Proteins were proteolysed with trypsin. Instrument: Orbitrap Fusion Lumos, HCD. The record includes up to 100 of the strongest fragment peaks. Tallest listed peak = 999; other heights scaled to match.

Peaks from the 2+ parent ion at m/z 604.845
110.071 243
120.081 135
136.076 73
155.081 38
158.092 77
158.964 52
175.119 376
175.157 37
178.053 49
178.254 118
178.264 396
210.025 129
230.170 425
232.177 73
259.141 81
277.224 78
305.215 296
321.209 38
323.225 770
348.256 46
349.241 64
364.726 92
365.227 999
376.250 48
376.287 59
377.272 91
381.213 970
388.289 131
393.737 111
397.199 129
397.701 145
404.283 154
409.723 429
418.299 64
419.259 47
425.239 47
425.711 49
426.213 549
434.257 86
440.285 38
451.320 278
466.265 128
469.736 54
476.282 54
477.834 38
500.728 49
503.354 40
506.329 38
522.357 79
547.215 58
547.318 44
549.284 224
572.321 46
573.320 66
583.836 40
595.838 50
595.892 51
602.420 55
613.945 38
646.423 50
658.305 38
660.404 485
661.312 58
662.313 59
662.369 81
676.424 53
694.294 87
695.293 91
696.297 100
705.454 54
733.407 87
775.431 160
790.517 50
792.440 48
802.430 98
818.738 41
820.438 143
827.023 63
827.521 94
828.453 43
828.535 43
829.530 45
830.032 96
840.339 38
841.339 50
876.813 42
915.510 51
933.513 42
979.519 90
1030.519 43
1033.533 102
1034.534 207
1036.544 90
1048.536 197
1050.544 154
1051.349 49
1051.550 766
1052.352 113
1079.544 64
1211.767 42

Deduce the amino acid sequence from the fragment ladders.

Precursor: m/z 604.845; charge: 2+; neutral mass: 1207.675 Da.

y series from the C-terminal end, starting value H2O + H+ (19.018):
y1 175.119: +156.101 = R
y? 476.282: +301.163 = a gap of unknown composition
y? 547.318: +71.036 = A
y? 660.404: +113.086 = L/I
y? 775.431: +115.027 = D
MH+ minus the last y ion: 433.25 = E with the terminal +304.21

b series, read from the N-terminus, beginning at a proton (1.007):
b1 434.257: +433.250 = E with the terminal +304.21
b2 549.284: +115.027 = D
b3 662.369: +113.085 = L/I
b4 733.407: +71.038 = A
b5 820.438: +87.031 = S
b6 933.513: +113.075 = L/I
Between the last b ion and the whole peptide (MH+ - H2O): 257.16 = a gap that may be R + T (this step gives no order)

Given the precursor mass, the b ion at 933.513 and the y ion at 175.119 break bonds that are 101.06 apart: T

Record: peptide [TMTpro]-EDIASLTR, matched; mass 1207.673 Da, calculated. The mass differences alone cannot distinguish L from I.

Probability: 0.99
Ions assigned:
ion	m/z
y1-NH3	158.09
y1	175.12
y2-NH3	259.14
intact tag	305.22
b1	434.26
y4	476.28
y5	547.32
b2	549.28
parent-H2O^2	595.84
y6	660.40
b3	662.37
b4	733.41
y7	775.43
a5	792.44
b5-H2O	802.43
b5	820.44
b6-H2O	915.51
b6	933.51